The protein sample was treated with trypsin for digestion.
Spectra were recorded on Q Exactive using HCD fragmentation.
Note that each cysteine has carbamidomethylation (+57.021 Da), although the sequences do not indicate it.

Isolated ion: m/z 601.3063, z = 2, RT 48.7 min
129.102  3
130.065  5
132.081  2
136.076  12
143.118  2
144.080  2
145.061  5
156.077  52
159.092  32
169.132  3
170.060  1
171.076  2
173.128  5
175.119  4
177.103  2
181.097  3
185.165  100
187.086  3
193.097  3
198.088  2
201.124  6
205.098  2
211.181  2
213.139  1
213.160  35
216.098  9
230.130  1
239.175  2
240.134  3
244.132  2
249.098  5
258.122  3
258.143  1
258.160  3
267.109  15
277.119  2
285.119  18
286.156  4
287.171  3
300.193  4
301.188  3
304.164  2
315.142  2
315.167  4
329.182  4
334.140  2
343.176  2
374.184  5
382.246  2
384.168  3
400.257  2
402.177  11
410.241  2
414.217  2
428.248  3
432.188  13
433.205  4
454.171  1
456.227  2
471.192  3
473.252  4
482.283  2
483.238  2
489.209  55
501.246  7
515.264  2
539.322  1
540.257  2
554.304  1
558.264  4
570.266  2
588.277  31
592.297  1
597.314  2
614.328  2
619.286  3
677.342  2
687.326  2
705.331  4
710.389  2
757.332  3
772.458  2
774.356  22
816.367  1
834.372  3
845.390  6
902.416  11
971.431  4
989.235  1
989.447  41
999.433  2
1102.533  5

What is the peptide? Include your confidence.
  VLSGAWVGFEH (confidence 99%)

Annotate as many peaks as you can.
[(185.165, "a2"), (489.209, "y4"), (156.077, "y1"), (989.447, "y9"), (213.160, "b2"), (159.092, "imm W"), (588.277, "y5"), (774.356, "y6"), (285.119, "y2"), (267.109, "y2-H2O"), (432.188, "y3"), (902.416, "y8"), (402.177, "int SGAW"), (216.098, "int SGA"), (845.390, "y7"), (201.124, "int LS"), (173.128, "int LS-CO"), (145.061, "int SG"), (1102.533, "y10"), (300.193, "b3"), (971.431, "y9-H2O"), (329.182, "int LSGA"), (433.205, "int VGFE"), (286.156, "int WV"), (258.122, "int AW"), (258.160, "int WV-CO"), (240.134, "int LSG-H2O"), (428.248, "b5"), (400.257, "a5"), (414.217, "int GAWV"), (198.088, "int SGA-H2O"), (570.266, "y5-H2O"), (334.140, "int GFE"), (343.176, "int WVG"), (205.098, "int GF"), (614.328, "b6"), (177.103, "int GF-CO"), (410.241, "b5-H2O"), (277.119, "int FE"), (304.164, "int VGF"), (258.143, "int LSG"), (592.297, "parent-H2O(2+)"), (230.130, "int AW-CO")]